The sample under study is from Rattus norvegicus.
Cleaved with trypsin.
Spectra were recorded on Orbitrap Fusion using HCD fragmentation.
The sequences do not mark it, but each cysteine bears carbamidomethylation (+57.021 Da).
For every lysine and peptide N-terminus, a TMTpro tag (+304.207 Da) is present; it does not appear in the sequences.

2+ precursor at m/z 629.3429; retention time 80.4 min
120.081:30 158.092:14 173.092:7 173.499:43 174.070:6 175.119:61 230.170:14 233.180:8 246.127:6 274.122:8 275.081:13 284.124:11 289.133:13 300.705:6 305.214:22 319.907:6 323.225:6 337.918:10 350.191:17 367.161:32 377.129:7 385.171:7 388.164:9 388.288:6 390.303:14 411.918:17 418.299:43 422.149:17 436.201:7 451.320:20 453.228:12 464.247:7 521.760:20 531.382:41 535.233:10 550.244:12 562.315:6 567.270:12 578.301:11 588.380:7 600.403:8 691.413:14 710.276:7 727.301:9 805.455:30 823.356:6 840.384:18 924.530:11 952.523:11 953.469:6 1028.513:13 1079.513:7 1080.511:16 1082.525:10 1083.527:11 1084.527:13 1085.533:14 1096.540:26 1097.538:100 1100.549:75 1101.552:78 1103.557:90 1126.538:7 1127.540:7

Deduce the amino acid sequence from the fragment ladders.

With m/z 629.3429 and charge 2+, the precursor has a neutral mass of 1256.671 Da.

Stepping through the y ions from the C-terminus, beginning from water plus a proton (19.018):
y1 175.119: +156.101 = R
y3 453.228: +278.109 = a gap, perhaps D + Y, or F + M
y4 567.270: +114.042 = N
y5 727.301: +160.031 = C(+57.02)
y6 840.384: +113.083 = L/I
Last y ion to MH+: 417.29 = L/I with the terminal +304.21

b series, N-terminal end first, starting from the mass of a proton (1.007):
b1 418.299: +417.292 = L/I with the terminal +304.21
b2 531.382: +113.083 = L/I
b3 691.413: +160.031 = C(+57.02)
b4 805.455: +114.042 = N
b5 952.523: +147.068 = F
Last b ion to MH+ minus water: 287.14 = a gap, perhaps M + R, or T + W

Given the precursor mass, the b ion at 952.523 and the y ion at 175.119 break bonds that are 131.04 apart: M

The peptide that matches is LLCNFMR, with a calculated mass of 1256.669 Da. The mass differences alone cannot distinguish L from I.

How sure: firm
Peak annotations:
120.081	imm F
158.092	y1-NH3
175.119	y1
289.133	y2-NH3
305.214	cleaved tag
388.164	int. LCN
390.303	a1
418.299	b1
422.149	int. CNF
436.201	y3-NH3
453.228	y3
531.382	b2
535.233	int. LCNF
550.244	y4-NH3
567.270	y4
691.413	b3
710.276	y5-NH3
727.301	y5
805.455	b4
823.356	y6-NH3
840.384	y6
924.530	a5
952.523	b5